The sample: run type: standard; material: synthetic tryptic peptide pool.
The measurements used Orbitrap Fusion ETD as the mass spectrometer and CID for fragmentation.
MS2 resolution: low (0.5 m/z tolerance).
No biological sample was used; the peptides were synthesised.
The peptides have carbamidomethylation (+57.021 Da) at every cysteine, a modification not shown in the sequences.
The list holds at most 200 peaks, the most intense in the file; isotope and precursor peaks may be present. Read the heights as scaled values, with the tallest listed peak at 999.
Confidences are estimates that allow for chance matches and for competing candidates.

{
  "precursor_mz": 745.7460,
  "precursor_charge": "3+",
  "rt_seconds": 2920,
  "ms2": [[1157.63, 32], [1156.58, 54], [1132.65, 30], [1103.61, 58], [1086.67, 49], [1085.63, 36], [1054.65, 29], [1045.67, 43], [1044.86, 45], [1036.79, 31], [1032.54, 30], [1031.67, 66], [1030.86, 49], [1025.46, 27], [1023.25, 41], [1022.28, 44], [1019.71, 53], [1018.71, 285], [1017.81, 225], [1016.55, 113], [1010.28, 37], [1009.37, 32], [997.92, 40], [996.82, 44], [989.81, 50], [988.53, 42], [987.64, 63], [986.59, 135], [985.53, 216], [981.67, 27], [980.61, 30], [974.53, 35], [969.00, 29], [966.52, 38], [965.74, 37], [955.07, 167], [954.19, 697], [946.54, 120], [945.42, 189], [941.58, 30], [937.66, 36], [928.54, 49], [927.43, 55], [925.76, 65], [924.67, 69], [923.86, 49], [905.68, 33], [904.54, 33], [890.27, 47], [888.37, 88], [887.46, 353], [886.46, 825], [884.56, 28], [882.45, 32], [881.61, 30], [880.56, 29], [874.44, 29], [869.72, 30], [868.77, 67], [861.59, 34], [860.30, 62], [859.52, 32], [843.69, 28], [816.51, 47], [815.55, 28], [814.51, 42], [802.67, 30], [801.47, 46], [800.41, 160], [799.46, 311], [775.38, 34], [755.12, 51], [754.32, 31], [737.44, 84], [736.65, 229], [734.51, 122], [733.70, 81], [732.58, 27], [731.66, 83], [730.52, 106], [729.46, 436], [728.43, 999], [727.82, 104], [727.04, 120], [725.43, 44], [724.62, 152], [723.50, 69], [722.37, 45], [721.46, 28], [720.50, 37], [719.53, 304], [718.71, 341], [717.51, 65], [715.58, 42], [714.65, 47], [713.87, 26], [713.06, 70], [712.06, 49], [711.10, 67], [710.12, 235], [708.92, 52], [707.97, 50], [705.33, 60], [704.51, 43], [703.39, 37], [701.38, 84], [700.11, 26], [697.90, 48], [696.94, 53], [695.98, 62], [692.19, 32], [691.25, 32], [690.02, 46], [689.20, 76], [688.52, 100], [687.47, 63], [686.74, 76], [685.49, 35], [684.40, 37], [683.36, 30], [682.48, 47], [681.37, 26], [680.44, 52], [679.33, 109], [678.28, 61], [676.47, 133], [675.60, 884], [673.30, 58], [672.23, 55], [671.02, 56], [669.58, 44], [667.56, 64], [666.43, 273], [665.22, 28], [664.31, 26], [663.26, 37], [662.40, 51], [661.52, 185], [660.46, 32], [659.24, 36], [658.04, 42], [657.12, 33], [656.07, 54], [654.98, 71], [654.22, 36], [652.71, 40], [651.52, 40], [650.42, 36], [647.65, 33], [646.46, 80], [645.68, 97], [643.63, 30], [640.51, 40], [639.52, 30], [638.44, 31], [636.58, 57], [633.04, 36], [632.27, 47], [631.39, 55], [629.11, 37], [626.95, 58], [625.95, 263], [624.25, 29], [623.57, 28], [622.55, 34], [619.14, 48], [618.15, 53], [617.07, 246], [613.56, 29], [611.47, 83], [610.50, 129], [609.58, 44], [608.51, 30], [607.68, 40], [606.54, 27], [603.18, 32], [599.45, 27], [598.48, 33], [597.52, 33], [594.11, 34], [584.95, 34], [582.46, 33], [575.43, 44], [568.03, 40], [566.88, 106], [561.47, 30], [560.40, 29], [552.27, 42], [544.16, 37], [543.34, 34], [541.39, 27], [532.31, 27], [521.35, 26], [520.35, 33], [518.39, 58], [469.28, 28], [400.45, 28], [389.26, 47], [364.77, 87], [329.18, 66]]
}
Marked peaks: [(329.18, "b4"), (364.77, "y6^2+"), (389.26, "y3"), (566.88, "y10^2+"), (610.50, "y11^2+"), (625.95, "b13^2+"), (631.39, "y5"), (645.68, "y12^2+"), (666.43, "b14-H2O^2+"), (675.60, "b14^2+"), (679.33, "y20^3+"), (718.71, "b15^2+"), (728.43, "y6"), (729.46, "y6 M+1"), (775.38, "b8"), (799.46, "y7"), (800.41, "y7 M+1"), (886.46, "y8"), (887.46, "y8 M+1"), (954.19, "y18^2+"), (985.53, "y9"), (986.59, "y9 M+1"), (1016.55, "b11"), (1103.61, "b12")]
Leading candidate: SLGAPVLHAVASM(ox)VSAPLETLR (99%)
PTMs: oxidation on M13; Elemental formula: C98H167N27O30S; Error: +3.1 ppm; Backbone bonds with an ion: 12 of 21; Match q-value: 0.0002; Observed mass: 2234.216 Da; Stretches of unproven order: S1-L2, G3-A4, P5-H8, A9-V10, L18-E19, T20-R22